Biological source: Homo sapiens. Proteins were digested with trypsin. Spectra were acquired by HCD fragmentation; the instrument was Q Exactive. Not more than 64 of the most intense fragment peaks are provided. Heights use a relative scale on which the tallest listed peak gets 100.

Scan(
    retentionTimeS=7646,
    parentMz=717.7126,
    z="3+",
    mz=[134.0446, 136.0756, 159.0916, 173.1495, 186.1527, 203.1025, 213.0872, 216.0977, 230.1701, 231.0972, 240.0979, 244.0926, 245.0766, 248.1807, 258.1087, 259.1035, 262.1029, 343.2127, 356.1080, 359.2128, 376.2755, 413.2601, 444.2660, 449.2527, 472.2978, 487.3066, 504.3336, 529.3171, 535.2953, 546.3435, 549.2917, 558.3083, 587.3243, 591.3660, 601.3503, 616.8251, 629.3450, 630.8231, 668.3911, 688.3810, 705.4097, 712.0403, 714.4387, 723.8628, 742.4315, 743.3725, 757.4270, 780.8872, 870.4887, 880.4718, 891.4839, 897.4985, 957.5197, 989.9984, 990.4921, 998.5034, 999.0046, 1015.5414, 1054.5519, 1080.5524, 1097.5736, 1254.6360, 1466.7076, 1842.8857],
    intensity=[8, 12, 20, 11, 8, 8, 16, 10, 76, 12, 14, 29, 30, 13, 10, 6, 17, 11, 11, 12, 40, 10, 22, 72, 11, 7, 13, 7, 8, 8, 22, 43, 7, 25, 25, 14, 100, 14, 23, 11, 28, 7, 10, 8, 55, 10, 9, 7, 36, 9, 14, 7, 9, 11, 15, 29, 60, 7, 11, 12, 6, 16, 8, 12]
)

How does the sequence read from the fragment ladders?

With a charge of 3+, the precursor at m/z 717.7126 amounts to 2150.116 Da as a neutral molecule.

From a start of water plus a proton (19.018), the y ions read from the C-terminal end:
y1 376.2755: +357.2577 = K(+229.16)
y2 504.3336: +128.0581 = Q
y3 591.3660: +87.0324 = S
y4 705.4097: +114.0437 = N
y5 891.4839: +186.0742 = W
y6 1054.5519: +163.0680 = Y
y8 1254.6360: +200.0841 = a gap that fits A + E (order open)
y10 1466.7076: +212.0716 = a gap that fits D + P (order open)
Last y ion to whole peptide (MH+): 684.42 = an unassigned stretch

With a proton (1.007) as the starting point, the b ladder from the N-terminus reads:
b1 359.2128: +358.2055 = E with the terminal +229.16
b2 472.2978: +113.0850 = L/I
b3 529.3171: +57.0193 = G
b 897.4985: +368.1814 = an unassigned stretch
b 1097.5736: +200.0751 = a gap that fits A + E (order open)

Joining the ladders at b 529.3171 and y 1466.7076: 156.11 = R

Sequence with mass gaps: [+229.1629]-ELGR{212.0716}{200.0751}YWNSQK[+229.1629]. I and L are not distinguished.

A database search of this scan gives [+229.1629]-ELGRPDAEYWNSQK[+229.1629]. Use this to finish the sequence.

212.0716 = PD (calculated 212.080)
200.0751 = AE (calculated 200.080)
Its calculated mass is 2150.116 Da, and the precursor gives 2150.116.

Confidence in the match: 99%
Ions assigned:
376.2755,y1+
504.3336,y2+
591.3660,y3+
705.4097,y4+
891.4839,y5+
1054.5519,y6+
1254.6360,y8+
1466.7076,y10+
359.2128,b1+
472.2978,b2+
529.3171,b3+
343.2127,b4++
897.4985,b6+
449.2527,b6++
1097.5736,b8+
549.2917,b8++
630.8231,b9++
723.8628,b10++
780.8872,b11++
487.3066,y2-NH3+
688.3810,y4-NH3+
668.3911,b4-NH3+
880.4718,b6-NH3+
1080.5524,b8-NH3+
712.0403,precursor-NH3+++
136.0756,imm. Y
159.0916,imm. W
230.1701,whole tag